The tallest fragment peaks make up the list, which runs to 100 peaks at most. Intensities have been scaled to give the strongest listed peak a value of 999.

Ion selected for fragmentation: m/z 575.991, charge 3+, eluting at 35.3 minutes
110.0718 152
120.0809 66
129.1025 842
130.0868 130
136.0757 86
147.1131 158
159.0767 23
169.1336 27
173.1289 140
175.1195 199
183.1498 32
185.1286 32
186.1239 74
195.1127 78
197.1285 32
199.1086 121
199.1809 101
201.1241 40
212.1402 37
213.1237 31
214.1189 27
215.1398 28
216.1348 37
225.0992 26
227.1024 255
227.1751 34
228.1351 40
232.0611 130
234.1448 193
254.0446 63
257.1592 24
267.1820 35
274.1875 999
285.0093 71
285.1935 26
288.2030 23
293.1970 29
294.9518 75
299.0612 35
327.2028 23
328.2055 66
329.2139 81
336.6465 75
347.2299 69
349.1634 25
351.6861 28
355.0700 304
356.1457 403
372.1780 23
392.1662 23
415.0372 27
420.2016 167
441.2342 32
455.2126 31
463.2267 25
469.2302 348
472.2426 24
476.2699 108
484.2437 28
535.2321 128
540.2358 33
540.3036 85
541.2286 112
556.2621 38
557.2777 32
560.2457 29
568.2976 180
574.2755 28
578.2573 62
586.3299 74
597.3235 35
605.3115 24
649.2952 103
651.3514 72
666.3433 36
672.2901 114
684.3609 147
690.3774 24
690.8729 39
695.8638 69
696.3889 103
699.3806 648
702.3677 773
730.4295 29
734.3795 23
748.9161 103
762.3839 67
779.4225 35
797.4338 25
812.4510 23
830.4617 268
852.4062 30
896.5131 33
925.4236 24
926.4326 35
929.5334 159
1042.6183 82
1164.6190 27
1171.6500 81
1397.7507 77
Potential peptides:
1. KTVPEELVKPEELSK, 99%
Identified fragments: 129.1025 y1-H2O, 130.0868 y1-NH3, 147.1131 y1, 212.1402 b2-H2O, 213.1237 b2-NH3, 216.1348 y2-H2O, 234.1448 y2, 329.2139 b3, 347.2299 y3, 351.6861 y6^2, 356.1457 int. PEE, 372.1780 int. EEL, 455.2126 int. VPEE, 469.2302 int. PEEL, 476.2699 y4, 484.2437 int. KPEE, 556.2621 int. PEELS, 568.2976 int. PEELV, 586.3299 y10^2, 605.3115 y5, 666.3433 b6-H2O, 684.3609 b6, 690.3774 b12^2, 690.8729 y12-NH3^2, 696.3889 int. PEELVK, 699.3806 y12^2, 702.3677 y6, 748.9161 y13^2, 779.4225 b7-H2O, 797.4338 b7, 812.4510 y7-H2O, 830.4617 y7, 896.5131 b8, 929.5334 y8, 1042.6183 y9, 1171.6500 y10, 1397.7507 y12

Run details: Sample source (organism): Homo sapiens. Fragmentation type: HCD.